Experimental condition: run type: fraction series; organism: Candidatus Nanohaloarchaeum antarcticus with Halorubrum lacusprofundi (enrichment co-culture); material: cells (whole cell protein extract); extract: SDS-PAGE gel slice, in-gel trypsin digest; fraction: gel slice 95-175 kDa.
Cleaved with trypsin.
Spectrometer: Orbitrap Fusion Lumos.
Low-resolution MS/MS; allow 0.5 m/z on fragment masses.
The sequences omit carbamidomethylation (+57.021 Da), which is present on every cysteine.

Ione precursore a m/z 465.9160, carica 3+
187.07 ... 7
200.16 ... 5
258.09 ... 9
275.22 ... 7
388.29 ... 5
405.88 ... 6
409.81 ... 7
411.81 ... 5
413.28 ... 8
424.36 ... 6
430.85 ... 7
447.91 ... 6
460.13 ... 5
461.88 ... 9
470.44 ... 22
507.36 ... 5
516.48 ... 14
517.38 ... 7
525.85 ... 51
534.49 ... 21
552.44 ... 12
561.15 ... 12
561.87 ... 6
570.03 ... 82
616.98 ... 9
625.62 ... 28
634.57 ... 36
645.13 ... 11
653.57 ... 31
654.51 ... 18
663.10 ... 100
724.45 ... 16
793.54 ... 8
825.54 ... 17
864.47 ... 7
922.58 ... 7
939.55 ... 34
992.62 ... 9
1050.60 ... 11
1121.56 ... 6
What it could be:
1. AGEAQNTAHQLKK - very high, 99%
Calculated mass: 1394.7266 Da; Bonds covered: 11 of 12; Neutral mass: 1394.726 Da; Residues the ladder does not order: none
Assignments: {"b3": 258.09, "y2": 275.22, "y3": 388.29, "y7^2": 413.28, "precursor-H2O^3": 460.13, "y8^2": 470.44, "y4": 516.48, "y9^2": 534.49, "b11-H2O^2": 552.44, "b11^2 or y10-H2O^2": 561.15, "y10^2": 570.03, "b12^2 or y11-H2O^2": 625.62, "y11^2": 634.57, "y5": 653.57, "y12^2": 663.10, "y6": 724.45, "y7": 825.54, "y8-NH3": 922.58, "y8": 939.55, "y9-NH3": 1050.60, "b11": 1121.56}